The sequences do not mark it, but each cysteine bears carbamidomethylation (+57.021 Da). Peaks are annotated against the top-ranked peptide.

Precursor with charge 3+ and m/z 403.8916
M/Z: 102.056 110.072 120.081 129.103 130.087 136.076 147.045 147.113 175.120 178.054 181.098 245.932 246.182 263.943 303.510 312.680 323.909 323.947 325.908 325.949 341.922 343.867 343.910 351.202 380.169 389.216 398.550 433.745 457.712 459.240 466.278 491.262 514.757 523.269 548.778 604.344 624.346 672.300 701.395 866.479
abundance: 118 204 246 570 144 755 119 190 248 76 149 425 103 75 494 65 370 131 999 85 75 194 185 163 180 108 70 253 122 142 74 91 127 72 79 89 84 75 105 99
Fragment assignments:
y1 +R	175.120
y3 +YK	466.278
y5 +SA	624.346
y5(2+)	312.680
y7 +LE	866.479
y7(2+)	433.745
imm(E)	102.056
imm(Y)	136.076
Best candidate: KSQLESAYKR [strong]
Mass error: +1.3 ppm
Intensity explained: 21%
Source protein: ABC-F family ATP-binding cassette domain-containing protein (KB449_04810, A0ABT6TBQ9)
Observed mass: 1208.653 Da

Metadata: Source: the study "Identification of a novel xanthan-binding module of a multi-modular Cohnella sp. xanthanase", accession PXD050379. Taxonomy: Cohnella sp. The digesting enzyme was trypsin. MS/MS on Q Exactive HF, fragmentation by HCD.